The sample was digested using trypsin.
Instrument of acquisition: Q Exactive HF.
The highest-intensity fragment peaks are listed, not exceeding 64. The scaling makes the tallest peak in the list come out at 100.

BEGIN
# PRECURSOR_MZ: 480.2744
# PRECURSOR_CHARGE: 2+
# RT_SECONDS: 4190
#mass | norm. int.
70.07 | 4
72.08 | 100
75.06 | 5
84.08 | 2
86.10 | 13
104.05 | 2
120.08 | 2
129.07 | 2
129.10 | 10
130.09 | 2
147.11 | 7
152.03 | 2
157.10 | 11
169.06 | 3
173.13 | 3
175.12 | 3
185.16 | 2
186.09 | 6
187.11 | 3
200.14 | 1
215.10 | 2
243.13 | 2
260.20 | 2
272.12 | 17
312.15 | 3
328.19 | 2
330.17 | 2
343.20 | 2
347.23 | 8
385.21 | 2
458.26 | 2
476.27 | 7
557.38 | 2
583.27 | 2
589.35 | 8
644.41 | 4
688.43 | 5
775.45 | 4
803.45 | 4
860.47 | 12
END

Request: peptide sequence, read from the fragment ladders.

The precursor sits at m/z 480.2744 with charge 2+, so the neutral mass is 958.534 Da.

Reading from the C-terminal end, the y series starts at water plus a proton (19.018):
y1 147.11: +128.09 = K
y2 260.20: +113.09 = L/I
y3 347.23: +87.03 = S
y4 476.27: +129.04 = E
y5 589.35: +113.08 = L/I
y6 688.43: +99.08 = V
y7 803.45: +115.02 = D
y8 860.47: +57.02 = G
From the last y ion to the whole peptide (MH+): 99.07 = V

Reading from the N-terminal end, the b series starts at a proton (1.007):
b? 157.10: +156.09 = possibly R, or G + V
b? 272.12: +115.02 = D

The matching sequence is VGDVIESIK, which has a calculated mass of 958.534 Da. The ladders do not distinguish L from I.

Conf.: secure
Interpreted peaks: 72.08 immonium V; 84.08 immonium K-NH3; 86.10 immonium L/I; 129.10 a2; 130.09 y1-NH3; 147.11 y1; 157.10 b2; 187.11 internal DV-CO; 215.10 internal DV; 243.13 internal IE; 260.20 y2; 272.12 b3; 312.15 internal IES-H2O; 328.19 internal DVI; 330.17 internal IES; 347.23 y3; 385.21 internal GDVI; 458.26 y4-H2O; 476.27 y4; 589.35 y5; 688.43 y6; 803.45 y7; 860.47 y8